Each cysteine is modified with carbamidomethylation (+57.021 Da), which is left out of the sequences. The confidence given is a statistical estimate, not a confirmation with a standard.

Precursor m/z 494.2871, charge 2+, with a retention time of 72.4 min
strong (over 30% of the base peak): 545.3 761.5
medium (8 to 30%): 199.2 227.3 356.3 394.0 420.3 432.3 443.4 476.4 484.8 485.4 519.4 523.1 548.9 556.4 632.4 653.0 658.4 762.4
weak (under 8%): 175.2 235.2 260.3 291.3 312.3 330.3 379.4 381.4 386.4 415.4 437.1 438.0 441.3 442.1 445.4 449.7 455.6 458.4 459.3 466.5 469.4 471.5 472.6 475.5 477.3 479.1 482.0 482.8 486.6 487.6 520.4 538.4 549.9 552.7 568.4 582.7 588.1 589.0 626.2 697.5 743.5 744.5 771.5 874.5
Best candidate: ILELVESGK
P(correct): 99%
Alternatives: n/a
Modified residues: none
Molecular formula: C44H78N10O15
Error: -5.2 ppm
Bonds covered: 6 of 8
Peaks accounted for: 199.2: a2; 227.3: b2; 291.3: y3; 356.3: b3; 420.3: y4; 469.4: b4; 485.4: parent-H2O++; 519.4: y5; 520.4: y5 isotope; 568.4: b5; 632.4: y6; 697.5: b6; 743.5: y7-H2O; 744.5: y7-NH3; 761.5: y7; 762.4: y7 isotope; 874.5: y8

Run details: The origin of the sample is Magallana gigas. The study asks how hypoxia-reoxygenation stress changes mitochondrial function and the mitochondrial proteome and phosphoproteome of the hypoxia-tolerant Pacific oyster. Gill mitochondria from oysters exposed to normoxia (control), 24 h hypoxia, or hypoxia followed by 1 h reoxygenation were analysed. Total mitochondrial proteome (n=3 per condition) and phosphoprotein-enriched fractions (n=5 per condition) were measured. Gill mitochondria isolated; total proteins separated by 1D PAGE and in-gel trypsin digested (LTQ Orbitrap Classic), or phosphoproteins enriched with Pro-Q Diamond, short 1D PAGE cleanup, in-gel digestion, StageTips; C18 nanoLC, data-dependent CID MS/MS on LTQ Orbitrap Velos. Sample details: material: gill mitochondria; extract: phosphoprotein-enriched mitochondrial proteins. Digestion: trypsin. Fragmentation mode: CID. Low-resolution MS/MS; allow 0.5 m/z on fragment masses.